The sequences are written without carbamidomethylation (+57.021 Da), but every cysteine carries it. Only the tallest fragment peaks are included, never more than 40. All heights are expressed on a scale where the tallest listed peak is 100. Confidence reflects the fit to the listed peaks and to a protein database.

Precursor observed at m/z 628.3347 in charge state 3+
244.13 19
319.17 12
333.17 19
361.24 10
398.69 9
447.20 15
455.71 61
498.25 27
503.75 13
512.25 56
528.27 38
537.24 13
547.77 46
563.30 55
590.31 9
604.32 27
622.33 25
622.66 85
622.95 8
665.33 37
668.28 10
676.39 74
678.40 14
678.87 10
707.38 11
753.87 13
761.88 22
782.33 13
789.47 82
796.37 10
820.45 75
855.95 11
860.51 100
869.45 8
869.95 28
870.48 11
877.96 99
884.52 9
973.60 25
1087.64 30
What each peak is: y3 (361.24) | y5 (563.30) | y6 (676.39) | y7 (789.47) | y8 (860.51) | y9 (973.60) | y10 (1087.64) | y16++ (820.45) | y17++ (877.96) | b2 (244.13) | b6 (528.27) | b7 (665.33) | b7++ (333.17) | b8 (796.37) | b8++ (398.69) | b9++ (455.71) | b10++ (512.25) | b11++ (547.77) | b12++ (604.32) | b15++ (761.88) | y17-NH3++ (869.45) | b9-NH3++ (447.20) | b10-NH3++ (503.75) | precursor-H2O+++ (622.33) | precursor-NH3+++ (622.66)
Match: KN(deam)GGLGHMNIALLSDLTK
Confidence: 99%
PTMs: deamidation on N2; Mass error: -8.5 ppm; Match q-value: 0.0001; Taxon: Homo sapiens; Residues the ladder does not order: G3-G6, S14-D15, L16-K18

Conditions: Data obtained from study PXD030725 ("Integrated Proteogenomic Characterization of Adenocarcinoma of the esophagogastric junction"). The sample analysed here came from Homo sapiens. Sample details: material: esophagogastric junction tissue. Protease used: trypsin. MS instrument: autoflex.